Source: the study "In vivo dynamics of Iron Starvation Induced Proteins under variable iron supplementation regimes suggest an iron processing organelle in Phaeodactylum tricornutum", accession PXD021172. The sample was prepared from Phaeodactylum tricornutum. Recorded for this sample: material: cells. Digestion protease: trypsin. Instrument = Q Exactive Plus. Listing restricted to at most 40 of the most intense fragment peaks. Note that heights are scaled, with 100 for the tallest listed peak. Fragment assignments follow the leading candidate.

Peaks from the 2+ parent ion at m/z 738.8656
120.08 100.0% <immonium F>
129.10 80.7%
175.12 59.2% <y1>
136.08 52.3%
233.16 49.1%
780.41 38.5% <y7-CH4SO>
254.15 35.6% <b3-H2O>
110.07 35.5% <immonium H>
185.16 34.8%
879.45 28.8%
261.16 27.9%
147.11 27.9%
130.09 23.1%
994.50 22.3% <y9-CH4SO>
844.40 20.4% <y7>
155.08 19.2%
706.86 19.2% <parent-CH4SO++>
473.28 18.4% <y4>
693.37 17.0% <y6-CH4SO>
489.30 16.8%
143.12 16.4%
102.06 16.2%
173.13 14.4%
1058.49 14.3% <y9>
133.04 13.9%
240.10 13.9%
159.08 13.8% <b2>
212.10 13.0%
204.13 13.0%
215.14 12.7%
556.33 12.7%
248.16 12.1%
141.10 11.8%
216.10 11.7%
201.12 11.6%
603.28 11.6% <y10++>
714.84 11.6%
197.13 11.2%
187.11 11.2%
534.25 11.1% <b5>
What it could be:
- ASLFDVSHM[+15.9949]GQIR (very strong, 99%)
Modified residues: oxidation on M9
Molecular formula: C63H101N19O20S
Mass error: -1.7 ppm
Matched intensity: 42%
Cleavages seen: 7 of 12
Source protein: GCVT N-terminal domain-containing protein (PTTT1_LOCUS30450, A0A8J9TFJ6)
Protein positions: 87-99
Observed mass: 1475.717 Da